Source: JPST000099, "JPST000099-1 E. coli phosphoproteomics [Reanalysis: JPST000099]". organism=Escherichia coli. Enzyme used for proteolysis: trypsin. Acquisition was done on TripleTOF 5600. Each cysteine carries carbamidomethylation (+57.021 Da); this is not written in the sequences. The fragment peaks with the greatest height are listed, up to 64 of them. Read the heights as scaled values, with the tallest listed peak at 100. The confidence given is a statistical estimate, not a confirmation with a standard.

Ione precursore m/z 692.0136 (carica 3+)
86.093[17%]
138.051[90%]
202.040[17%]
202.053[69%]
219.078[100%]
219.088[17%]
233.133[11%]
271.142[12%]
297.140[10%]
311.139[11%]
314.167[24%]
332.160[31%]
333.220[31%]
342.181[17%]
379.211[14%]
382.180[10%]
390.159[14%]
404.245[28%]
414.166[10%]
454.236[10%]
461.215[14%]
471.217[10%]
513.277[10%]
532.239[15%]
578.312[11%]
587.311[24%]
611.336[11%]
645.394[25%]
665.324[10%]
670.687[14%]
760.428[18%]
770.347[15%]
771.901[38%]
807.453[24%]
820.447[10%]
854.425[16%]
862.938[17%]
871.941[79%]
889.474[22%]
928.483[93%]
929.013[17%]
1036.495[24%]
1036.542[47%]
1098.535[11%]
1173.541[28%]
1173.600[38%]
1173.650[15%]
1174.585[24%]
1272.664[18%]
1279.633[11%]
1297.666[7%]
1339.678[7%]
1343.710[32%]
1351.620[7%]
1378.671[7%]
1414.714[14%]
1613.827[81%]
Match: AM[+15.9949]IEAGAAAVHFEDQLASVK
How sure: firm
Also possible: nothing close
Calculated mass: 2073.0201 Da; Explained intensity: 56%; Cleavages seen: 14 of 19; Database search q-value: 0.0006; Source protein: Isocitrate lyase (aceA, P0A9G6); Taxon: Escherichia coli; Measured neutral mass: 2073.019 Da; Stretches of unproven order: A1-M2, G6-A7, Q15-L16, S18-K20
Fragment ions: 219.078 = b2; 928.483 = y18^2+; 1613.827 = y16; 871.941 = y17^2+; 1036.542 = y9; 771.901 = y15^2+; 1173.600 = y10; 1343.710 = y12; 332.160 = b3; 333.220 = y3; 404.245 = y4; 645.394 = y6; 889.474 = y8; 1272.664 = y11; 760.428 = y7; 862.938 = y17-H2O^2+; 532.239 = b5; 770.347 = b15-H2O^2+; 379.211 = internal AAVH; 461.215 = b4; 670.687 = p-CH4SO^3+; 1414.714 = y13; 271.142 = internal AGAA